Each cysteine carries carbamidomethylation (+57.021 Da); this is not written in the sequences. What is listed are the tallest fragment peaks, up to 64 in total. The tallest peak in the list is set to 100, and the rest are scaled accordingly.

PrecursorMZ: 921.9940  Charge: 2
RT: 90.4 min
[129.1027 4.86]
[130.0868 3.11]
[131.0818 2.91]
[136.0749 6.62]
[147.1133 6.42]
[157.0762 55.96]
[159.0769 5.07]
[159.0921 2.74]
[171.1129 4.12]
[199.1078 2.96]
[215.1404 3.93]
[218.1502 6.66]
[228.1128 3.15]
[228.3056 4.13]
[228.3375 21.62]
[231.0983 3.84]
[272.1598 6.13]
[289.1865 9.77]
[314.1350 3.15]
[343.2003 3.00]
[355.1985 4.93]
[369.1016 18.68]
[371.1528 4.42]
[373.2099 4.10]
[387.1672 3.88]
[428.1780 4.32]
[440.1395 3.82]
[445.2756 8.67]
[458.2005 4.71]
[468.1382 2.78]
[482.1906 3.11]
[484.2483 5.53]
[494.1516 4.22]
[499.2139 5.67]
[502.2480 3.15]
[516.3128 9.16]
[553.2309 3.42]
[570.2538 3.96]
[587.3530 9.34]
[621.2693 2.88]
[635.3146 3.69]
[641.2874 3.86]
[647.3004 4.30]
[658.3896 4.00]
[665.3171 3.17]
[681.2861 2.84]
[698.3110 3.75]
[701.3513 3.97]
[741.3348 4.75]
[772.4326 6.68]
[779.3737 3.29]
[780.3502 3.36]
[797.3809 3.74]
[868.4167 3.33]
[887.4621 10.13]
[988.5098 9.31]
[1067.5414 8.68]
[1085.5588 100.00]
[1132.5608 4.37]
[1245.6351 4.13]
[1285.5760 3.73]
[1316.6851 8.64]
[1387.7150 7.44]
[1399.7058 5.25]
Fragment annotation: 1316.69 y12, 1387.72 y13, 272.16 b3, 1132.56 y10, 1245.64 y11, 343.20 b4
Top hit: ISAALAALDVDDVTELAR (prob. 0.90)
Molecular formula: C79H135N21O29; Calculated mass: 1841.9735 Da; Matched intensity: 7%; Backbone bonds with an ion: 6 of 17; From protein: Phosphoenolpyruvate synthase (ppsA, A0AAX2J298); Species: Kingella kingae; Neutral mass: 1841.973 Da; Residues whose order the peaks leave open: I1-A3, D9-R18

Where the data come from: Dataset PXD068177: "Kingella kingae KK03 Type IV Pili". Sample: Kingella kingae PYKK081. Pili sheared from plate-grown bacteria, ultracentrifuged and ammonium sulfate precipitated; PreOmics iST in-solution LysC/trypsin digestion; nano UPLC on Orbitrap Exploris 480, data-dependent acquisition; MaxQuant search. Proteolytic enzyme: trypsin. Instrument for these spectra: Orbitrap Exploris 480.